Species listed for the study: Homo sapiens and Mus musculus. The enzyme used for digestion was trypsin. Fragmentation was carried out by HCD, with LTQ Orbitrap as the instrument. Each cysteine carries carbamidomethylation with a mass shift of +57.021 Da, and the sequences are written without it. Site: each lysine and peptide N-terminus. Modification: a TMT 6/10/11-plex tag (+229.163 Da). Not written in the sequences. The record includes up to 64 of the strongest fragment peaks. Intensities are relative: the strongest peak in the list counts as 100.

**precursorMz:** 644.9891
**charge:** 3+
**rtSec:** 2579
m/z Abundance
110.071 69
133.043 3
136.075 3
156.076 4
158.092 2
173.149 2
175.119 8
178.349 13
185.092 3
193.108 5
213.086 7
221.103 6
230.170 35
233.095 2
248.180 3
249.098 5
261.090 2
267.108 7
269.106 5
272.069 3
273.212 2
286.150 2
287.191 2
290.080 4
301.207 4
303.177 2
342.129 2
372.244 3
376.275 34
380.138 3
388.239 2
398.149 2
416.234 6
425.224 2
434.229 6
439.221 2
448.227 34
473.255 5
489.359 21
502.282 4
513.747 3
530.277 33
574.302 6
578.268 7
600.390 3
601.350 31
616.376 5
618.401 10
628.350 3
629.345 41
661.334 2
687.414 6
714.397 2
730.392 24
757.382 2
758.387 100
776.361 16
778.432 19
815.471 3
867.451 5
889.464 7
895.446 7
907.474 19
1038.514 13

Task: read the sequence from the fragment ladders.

Precursor (3+) at m/z 644.9891: neutral mass 1931.945 Da.

y ions: C-terminus first, starting mass water plus a proton (19.018):
y1 376.275: +357.257 = K(+229.16)
y2 489.359: +113.084 = L/I
y3 618.401: +129.042 = E
y4 778.432: +160.031 = C(+57.02)
y5 907.474: +129.042 = E
y6 1038.514: +131.040 = M
From the final y ion to the full peptide (MH+): 894.44 = a stretch that the mass alone does not identify

Reading from the N-terminal end, the b series starts at a proton (1.007):
b1 287.191: +286.184 = G with the terminal +229.16
b2 416.234: +129.043 = E
b3 473.255: +57.021 = G
b4 530.277: +57.022 = G
b5 629.345: +99.068 = V
b6 758.387: +129.042 = E
b7 895.446: +137.059 = H

The matched peptide reads GEGGVEHMECEIK and has a calculated mass of 1931.949 Da. Note that the steps do not separate L from I.

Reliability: very strong
Peak assignments:
110.071	Imm-H
133.043	Imm-C(cam)
230.170	tag ion
233.095	ME-28 internal
249.098	EH-18 internal
261.090	ME internal
267.108	EH internal
269.106	HM internal
272.069	EC-18 internal
287.191	b(1)
290.080	EC internal
376.275	y(1)
380.138	EHM-18 internal
388.239	a(2)
398.149	EHM internal
416.234	b(2)
439.221	b(7)-18^2+
448.227	b(7)^2+
473.255	b(3)
489.359	y(2)
502.282	a(4)
513.747	b(8)^2+
530.277	b(4)
578.268	b(9)^2+
600.390	y(3)-18
601.350	a(5)
618.401	y(3)
629.345	b(5)
730.392	a(6)
758.387	b(6)
778.432	y(4)
867.451	a(7)
889.464	y(5)-18
895.446	b(7)
907.474	y(5)
1038.514	y(6)